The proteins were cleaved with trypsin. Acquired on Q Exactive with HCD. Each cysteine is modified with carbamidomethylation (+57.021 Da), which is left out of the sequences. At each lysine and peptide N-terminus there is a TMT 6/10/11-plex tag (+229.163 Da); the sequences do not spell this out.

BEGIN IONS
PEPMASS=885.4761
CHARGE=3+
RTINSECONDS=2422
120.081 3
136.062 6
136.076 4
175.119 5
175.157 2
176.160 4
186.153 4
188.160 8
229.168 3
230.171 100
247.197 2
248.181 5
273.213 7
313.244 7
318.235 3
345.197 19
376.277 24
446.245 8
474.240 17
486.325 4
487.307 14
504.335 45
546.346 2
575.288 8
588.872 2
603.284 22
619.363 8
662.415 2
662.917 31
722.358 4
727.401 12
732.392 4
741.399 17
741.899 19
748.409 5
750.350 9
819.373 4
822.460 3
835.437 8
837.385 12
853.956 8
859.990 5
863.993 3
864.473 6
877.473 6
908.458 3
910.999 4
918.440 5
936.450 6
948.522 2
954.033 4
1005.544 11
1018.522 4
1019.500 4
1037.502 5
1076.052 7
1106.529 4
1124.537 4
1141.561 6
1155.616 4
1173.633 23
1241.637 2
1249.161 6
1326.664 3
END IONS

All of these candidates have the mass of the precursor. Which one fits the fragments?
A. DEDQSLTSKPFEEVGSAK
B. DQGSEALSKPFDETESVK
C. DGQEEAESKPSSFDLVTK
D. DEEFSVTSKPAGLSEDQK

Chosen: D (DEEFSVTSKPAGLSEDQK). How many b and y ions match? 6 for A, 3 for B, 3 for C and 21 for D.

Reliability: confident, 99%
Fragment ions:
120.08 imm. F
230.17 whole tag
345.20 b1
376.28 y1
446.25 a2
474.24 b2
486.33 y2-18
487.31 y2-17
504.34 y2
546.35 internal TSK
575.29 a3
603.28 b3
619.36 y3
722.36 a4
732.39 b9-18(2+)
741.40 b9(2+)
741.90 b9(2+) 13C
748.41 y4
750.35 b4
819.37 b5-18
835.44 y5
837.39 b5
853.96 b12(2+)
859.99 y12(2+)
908.46 a6
918.44 b6-18
936.45 b6
948.52 y6
1005.54 y7
1037.50 b7
1076.05 b16(2+)
1106.53 b8-18
1124.54 b8
1155.62 y17(2+)
1173.63 y9